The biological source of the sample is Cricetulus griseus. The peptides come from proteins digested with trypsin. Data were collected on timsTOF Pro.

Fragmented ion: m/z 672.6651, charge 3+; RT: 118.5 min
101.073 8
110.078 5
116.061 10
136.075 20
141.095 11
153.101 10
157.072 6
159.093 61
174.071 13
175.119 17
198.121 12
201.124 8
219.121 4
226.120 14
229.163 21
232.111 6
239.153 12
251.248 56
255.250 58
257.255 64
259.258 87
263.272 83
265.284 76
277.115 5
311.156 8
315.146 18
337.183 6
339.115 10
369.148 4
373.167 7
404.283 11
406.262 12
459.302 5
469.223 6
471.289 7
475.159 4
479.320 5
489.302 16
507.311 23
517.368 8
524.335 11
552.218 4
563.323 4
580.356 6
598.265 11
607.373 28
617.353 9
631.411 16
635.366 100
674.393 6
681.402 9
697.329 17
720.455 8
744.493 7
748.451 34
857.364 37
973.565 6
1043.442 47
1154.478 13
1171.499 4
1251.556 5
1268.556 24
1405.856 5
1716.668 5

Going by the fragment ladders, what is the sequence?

Taking the precursor at m/z 672.6651 with its charge of 3+, we get a neutral mass of 2014.973 Da.

y ions in order from the C-terminus, measured from water plus a proton (19.018):
y1 175.119: +156.101 = R
y3 469.223: +294.104 = maybe F + M(+15.99), or M + Y; order not shown
y4 598.265: +129.042 = E
y5 697.329: +99.064 = V
y6 857.364: +160.035 = C(+57.02)
y7 1043.442: +186.078 = W
y8 1171.499: +128.057 = Q
y9 1268.556: +97.057 = P
Mass difference, last y ion to MH+: 747.42 = a stretch that the mass alone does not identify

b ladder as read from the N-terminus, with a proton (1.007) as the base:
b1 406.262: +405.255 = T with the terminal +304.21
b2 507.311: +101.049 = T
b3 635.366: +128.055 = Q
b4 748.451: +113.085 = L/I
b6 973.565: +225.114 = maybe P + Q; order not shown

So far the sequence reads [+304.2071]-TTQLPQWC[+57.0215]VE[294.104]R, with masses in place of the unread parts. L stands for leucine or isoleucine, which have the same mass.

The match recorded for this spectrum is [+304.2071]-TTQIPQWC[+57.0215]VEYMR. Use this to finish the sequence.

YM weighs 294.104, for the gap of 294.104.
Calculated mass 2014.993 Da; observed 2014.973 Da.

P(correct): 90%
Fragment ions:
175.119 → y1
469.223 → y3
598.265 → y4
697.329 → y5
857.364 → y6
1043.442 → y7
1171.499 → y8
1268.556 → y9
406.262 → b1
507.311 → b2
635.366 → b3
748.451 → b4
973.565 → b6
1154.478 → y8-17
489.302 → b2-18
617.353 → b3-18
607.373 → a3
720.455 → a4
136.075 → imm(Y)
159.093 → imm(W)